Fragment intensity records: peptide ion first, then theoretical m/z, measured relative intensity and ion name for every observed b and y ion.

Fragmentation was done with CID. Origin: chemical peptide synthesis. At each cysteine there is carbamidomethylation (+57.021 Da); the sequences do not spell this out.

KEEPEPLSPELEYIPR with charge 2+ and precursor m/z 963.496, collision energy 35
272.17 2 y2
385.26 4 y3
387.19 12 b3
484.24 3 b4
548.32 23 y4
552.29 2 y9++
613.28 22 b5
657.36 16 y11++
677.36 9 y5
770.41 14 y13++
771.37 3 b13++
790.45 15 y6
823.42 12 b7
827.91 2 b14++
834.93 5 y14++
899.45 5 y15++
910.45 20 b8
919.49 3 y7
1016.54 78 y8
1103.57 49 y9
1136.55 9 b10
1216.66 4 y10
1249.63 3 b11
1313.71 100 y11
1378.67 10 b12
1442.75 4 y12
1539.81 67 y13
1541.74 21 b13
1654.82 11 b14
1668.85 6 y14
1797.89 2 y15

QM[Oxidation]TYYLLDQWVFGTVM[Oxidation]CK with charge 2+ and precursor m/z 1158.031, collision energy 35
454.18 17 y3
540.21 8 b4
553.25 8 y4
572.27 4 y9++
636.30 8 y10++
654.29 17 y5
693.81 8 y11++
703.28 4 b5
711.32 42 y6
750.35 4 y12++
806.90 12 y13++
816.36 8 b6
858.38 81 y7
888.43 15 y14++
929.44 15 b7
957.45 23 y8
969.96 10 y15++
1020.48 8 y16++
1044.47 21 b8
1094.00 100 y17++
1143.53 52 y9
1172.53 4 b9
1271.59 40 y10
1358.61 4 b10
1386.62 52 y11
1457.68 33 b11
1499.70 31 y12
1604.75 17 b12
1612.79 19 y13
1661.77 4 b13
1762.81 4 b14
1775.85 8 y14
1861.88 6 b15
1938.91 4 y15

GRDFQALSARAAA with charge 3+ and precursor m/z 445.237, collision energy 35
273.65 10 y6++
302.65 17 b5++
329.16 3 b3
330.20 21 y7++
338.16 17 b6++
365.71 7 y8++
388.23 7 y4
394.71 83 b7++
429.74 41 y9++
438.22 7 b8++
459.27 24 y5
473.74 7 b9++
546.30 83 y6
551.79 10 b10++
587.31 34 b11++
604.28 7 b5
622.83 100 b12++
659.38 7 y7
675.32 17 b6
730.42 7 y8
788.40 3 b7

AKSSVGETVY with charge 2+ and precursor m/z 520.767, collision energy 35
182.08 45 y1
200.14 9 b2
281.15 15 y2
287.17 2 b3
374.20 5 b4
380.70 7 b8++
382.20 11 y3
430.23 26 b9++
473.27 51 b5
485.25 4 y9++
511.24 18 y4
530.29 4 b6
568.26 25 y5
659.34 25 b7
667.33 5 y6
754.36 2 y7
760.38 27 b8
841.39 25 y8
859.45 100 b9

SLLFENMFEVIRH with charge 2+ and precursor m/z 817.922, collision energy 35
312.18 36 y2
314.21 11 b3
425.26 27 y3
461.28 7 b4
466.24 1 y7++
523.27 5 y8++
524.33 41 y4
587.79 12 y9++
590.32 8 b5
653.37 42 y5
661.32 77 y10++
704.36 7 b6
717.86 80 y11++
740.39 9 b12++
774.41 16 y12++
800.44 100 y6
835.40 12 b7
931.48 30 y7
982.47 7 b8
1045.52 49 y8
1111.51 8 b9
1174.57 45 y9
1210.58 12 b10
1321.64 27 y10
1323.67 36 b11
1434.72 7 y11
1479.77 47 b12

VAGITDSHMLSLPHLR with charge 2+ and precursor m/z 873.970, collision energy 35
288.20 2 y2
341.22 1 b4
425.26 2 y3
522.31 100 y4
552.31 2 y9++
557.29 4 b6
595.83 5 y10++
635.40 25 y5
644.33 2 b7
653.34 3 y11++
703.86 20 y12++
722.43 53 y6
730.37 1 b14++
760.41 5 y13++
781.38 17 b8
786.91 2 b15++
788.92 28 y14++
824.44 11 y15++
835.51 48 y7
912.42 30 b9
966.56 39 y8
1025.51 40 b10
1103.61 26 y9
1112.54 19 b11
1190.65 37 y10
1225.62 41 b12
1305.67 15 y11
1322.68 2 b13
1406.72 23 y12
1459.74 4 b14
1572.82 9 b15
1576.83 1 y14